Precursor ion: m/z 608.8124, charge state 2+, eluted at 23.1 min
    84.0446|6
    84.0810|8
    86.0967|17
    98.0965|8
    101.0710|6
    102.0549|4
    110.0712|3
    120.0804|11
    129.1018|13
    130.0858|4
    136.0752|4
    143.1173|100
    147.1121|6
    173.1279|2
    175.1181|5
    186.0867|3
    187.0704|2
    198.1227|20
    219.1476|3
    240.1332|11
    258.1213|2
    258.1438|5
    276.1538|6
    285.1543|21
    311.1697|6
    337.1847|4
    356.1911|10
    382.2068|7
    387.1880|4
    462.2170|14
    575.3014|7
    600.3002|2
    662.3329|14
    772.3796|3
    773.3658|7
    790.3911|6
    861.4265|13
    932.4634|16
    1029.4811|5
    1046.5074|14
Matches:
- [Carbamidomethyl]-INAAQSLGEEK (0.80)
Neutral mass: 1215.610 Da
What each peak is: 147.1121 y1+; 276.1538 y2+; 462.2170 y4+; 575.3014 y5+; 662.3329 y6+; 790.3911 y7+; 861.4265 y8+; 932.4634 y9+; 1046.5074 y10+; 285.1543 b2+; 356.1911 b3+; 129.1018 y1-H2O+; 130.0858 y1-NH3+; 258.1438 y2-H2O+; 387.1880 y3-H2O+; 772.3796 y7-H2O+; 773.3658 y7-NH3+; 1029.4811 y10-NH3+; 143.1173 a1+; 600.3002 precursor-NH3++; 186.0867 int(NA); 187.0704 int(GE); 84.0446 immonium E-H2O; 84.0810 immonium K-NH3; 86.0967 immonium L/I; 101.0710 immonium Q; 102.0549 immonium E

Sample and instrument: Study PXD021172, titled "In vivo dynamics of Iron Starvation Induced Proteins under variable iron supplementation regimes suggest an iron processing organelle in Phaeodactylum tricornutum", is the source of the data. The sample material stems from Phaeodactylum tricornutum. Recorded for this sample: material: cells. The proteins were cleaved with trypsin. Instrument for these spectra: Q Exactive Plus.